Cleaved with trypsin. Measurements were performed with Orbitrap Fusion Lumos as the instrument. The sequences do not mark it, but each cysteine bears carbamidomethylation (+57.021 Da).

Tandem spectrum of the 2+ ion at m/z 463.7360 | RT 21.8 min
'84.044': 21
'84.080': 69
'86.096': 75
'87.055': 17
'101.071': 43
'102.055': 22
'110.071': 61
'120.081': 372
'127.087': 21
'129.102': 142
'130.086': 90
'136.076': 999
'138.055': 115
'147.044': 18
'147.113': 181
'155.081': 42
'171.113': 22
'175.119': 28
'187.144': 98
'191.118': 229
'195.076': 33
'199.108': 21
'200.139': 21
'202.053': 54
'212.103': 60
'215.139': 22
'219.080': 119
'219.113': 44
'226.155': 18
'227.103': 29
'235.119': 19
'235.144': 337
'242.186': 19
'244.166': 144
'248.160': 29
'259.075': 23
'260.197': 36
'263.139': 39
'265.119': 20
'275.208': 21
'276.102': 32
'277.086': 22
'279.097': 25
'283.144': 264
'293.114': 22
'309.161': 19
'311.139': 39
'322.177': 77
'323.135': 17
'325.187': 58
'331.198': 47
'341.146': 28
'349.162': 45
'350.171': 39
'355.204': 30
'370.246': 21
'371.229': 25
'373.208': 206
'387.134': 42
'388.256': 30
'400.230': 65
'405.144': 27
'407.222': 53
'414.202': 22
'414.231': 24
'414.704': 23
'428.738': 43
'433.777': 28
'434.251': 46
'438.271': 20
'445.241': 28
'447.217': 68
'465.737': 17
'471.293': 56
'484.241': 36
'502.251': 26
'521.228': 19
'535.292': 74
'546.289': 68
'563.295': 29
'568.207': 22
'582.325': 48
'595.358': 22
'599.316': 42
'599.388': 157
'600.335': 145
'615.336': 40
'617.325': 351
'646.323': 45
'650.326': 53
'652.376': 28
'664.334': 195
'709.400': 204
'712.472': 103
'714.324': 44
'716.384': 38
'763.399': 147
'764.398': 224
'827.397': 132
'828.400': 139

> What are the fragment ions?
{"y1 +K": 147.113, "y2 +L": 260.197, "y3 +Q": 388.256, "y4 +M(+15.99)": 535.292, "y5 +E": 664.334, "y6 +Y": 827.397, "y6^2+": 414.202, "b2 +VY": 263.139, "y1-H2O": 129.102, "y1-NH3": 130.086, "y2-H2O": 242.186, "y3-H2O": 370.246, "y3-NH3": 371.229, "y4-CH4SO": 471.293, "y5-CH4SO": 600.335, "y5-H2O": 646.323, "y6-CH4SO": 763.399, "a2": 235.144, "internal EM(+15.99)Q-H2O": 387.134, "internal EM(+15.99)Q": 405.144, "internal YEM(+15.99)Q": 568.207, "E-H2O immonium": 84.044, "K-NH3 immonium": 84.080, "L/I immonium": 86.096, "Q immonium": 101.071, "E immonium": 102.055, "Y immonium": 136.076, "y6^2+ isotope": 414.704, "y6 isotope": 828.400}

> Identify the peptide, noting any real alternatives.
VYEM(+15.99)QLK
Estimated confidence: firm, 99%
Likely interfering peptide: NPTLEPEK, 2+, precursor 464.24. Ions: b2 212.103, y3 373.208, y4 502.251, y5 615.336, y6 716.384